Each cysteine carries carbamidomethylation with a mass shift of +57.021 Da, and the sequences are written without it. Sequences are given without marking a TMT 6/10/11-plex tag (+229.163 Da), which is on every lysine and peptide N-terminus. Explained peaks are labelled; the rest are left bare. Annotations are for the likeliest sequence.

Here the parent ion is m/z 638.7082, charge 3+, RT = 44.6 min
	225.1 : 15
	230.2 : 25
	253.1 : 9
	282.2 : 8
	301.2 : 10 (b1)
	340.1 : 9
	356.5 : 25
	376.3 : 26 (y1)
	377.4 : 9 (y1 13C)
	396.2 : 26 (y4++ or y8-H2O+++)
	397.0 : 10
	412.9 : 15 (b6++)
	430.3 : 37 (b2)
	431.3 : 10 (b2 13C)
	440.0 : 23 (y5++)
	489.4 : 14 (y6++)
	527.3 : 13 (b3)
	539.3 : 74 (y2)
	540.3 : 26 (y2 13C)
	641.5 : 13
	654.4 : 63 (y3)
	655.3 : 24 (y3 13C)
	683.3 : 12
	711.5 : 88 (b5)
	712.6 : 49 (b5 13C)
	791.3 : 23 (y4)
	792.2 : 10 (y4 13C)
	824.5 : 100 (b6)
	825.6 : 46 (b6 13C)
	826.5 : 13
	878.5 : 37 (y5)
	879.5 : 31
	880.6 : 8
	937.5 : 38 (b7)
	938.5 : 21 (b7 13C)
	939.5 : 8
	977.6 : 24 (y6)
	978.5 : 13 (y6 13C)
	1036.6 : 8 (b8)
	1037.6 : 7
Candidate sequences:
#1 AEPLALIVSHDYK (99%)
Share of listed intensity explained: 81%
Bond coverage: 11 of 12
Species: Mus musculus
Observed mass: 1913.103 Da
Stretches of unproven order: L4-A5

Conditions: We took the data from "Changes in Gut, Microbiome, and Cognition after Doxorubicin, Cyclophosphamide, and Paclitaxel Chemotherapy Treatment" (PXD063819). The sample comes from Mus musculus. Proteolysis was carried out with trypsin. These spectra were measured on Orbitrap Eclipse. MS2 resolution: low (0.5 m/z tolerance).